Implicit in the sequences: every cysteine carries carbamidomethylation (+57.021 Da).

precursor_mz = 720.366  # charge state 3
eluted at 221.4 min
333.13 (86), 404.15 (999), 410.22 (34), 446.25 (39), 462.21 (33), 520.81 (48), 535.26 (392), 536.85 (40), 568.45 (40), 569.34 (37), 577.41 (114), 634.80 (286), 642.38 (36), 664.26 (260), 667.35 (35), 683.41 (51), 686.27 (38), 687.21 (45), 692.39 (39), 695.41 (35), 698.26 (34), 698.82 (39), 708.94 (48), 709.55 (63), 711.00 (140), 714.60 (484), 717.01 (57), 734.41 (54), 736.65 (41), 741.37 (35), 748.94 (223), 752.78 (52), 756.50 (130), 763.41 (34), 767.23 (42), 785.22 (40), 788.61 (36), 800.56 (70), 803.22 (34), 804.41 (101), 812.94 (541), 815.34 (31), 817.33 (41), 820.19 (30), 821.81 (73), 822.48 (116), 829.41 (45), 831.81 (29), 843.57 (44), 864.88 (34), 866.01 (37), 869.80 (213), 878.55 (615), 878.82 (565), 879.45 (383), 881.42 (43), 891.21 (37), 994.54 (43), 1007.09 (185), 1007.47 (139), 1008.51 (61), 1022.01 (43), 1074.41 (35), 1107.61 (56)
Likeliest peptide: TKLEGLVADLLDNLEMPCK, secure, 99%
Modifications: only the fixed ones
Molecular formula: C93H159N23O31S2
Theoretical neutral mass: 2158.1014 Da
Explained intensity: 56%
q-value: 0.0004
Taxon: Desulfococcus multivorans
Residues whose order the peaks leave open: T1-L6, A8-L10, N13-L14, P17-C18
Fragment matches:
333.13 (86) = y5++, 404.15 (999) = y3+, 410.22 (34) = ?, 446.25 (39) = ?, 462.21 (33) = ?, 520.81 (48) = b10++, 535.26 (392) = y4+, 536.85 (40) = ?, 568.45 (40) = ?, 569.34 (37) = ?, 577.41 (114) = b11++, 634.80 (286) = b12++, 642.38 (36) = b6+, 664.26 (260) = y5+, 667.35 (35) = ?, 683.41 (51) = ?, 686.27 (38) = ?, 687.21 (45) = ?, 692.39 (39) = ?, 695.41 (35) = ?, 698.26 (34) = ?, 698.82 (39) = ?, 708.94 (48) = ?, 709.55 (63) = ?, 711.00 (140) = ?, 714.60 (484) = p-H2O+++, 717.01 (57) = ?, 734.41 (54) = ?, 736.65 (41) = ?, 741.37 (35) = b7+, 748.94 (223) = ?, 752.78 (52) = ?, 756.50 (130) = ?, 763.41 (34) = ?, 767.23 (42) = ?, 785.22 (40) = ?, 788.61 (36) = ?, 800.56 (70) = ?, 803.22 (34) = ?, 804.41 (101) = b15-NH3++ or b15-H2O++, 812.94 (541) = b15++, 815.34 (31) = ?, 817.33 (41) = ?, 820.19 (30) = ?, 821.81 (73) = ?, 822.48 (116) = ?, 829.41 (45) = ?, 831.81 (29) = ?, 843.57 (44) = ?, 864.88 (34) = ?, 866.01 (37) = ?, 869.80 (213) = b16-H2O++ or b16-NH3++, 878.55 (615) = b16++, 878.82 (565) = ?, 879.45 (383) = ?, 881.42 (43) = ?, 891.21 (37) = ?, 994.54 (43) = ?, 1007.09 (185) = b18++, 1007.47 (139) = ?, 1008.51 (61) = ?, 1022.01 (43) = ?, 1074.41 (35) = ?, 1107.61 (56) = ?

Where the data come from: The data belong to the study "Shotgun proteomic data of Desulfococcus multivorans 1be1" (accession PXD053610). The sample originates from Desulfococcus multivorans DSM 2059. Experimental condition: strain: 1be1 (DSM 2059); material: cells; extract: whole-cell lysate, tryptic digest (soluble proteins, shotgun). Proteolytic enzyme: trypsin. Measured on Bruker Daltonics amaZon series. Expect fragment mass errors of up to 0.5 m/z.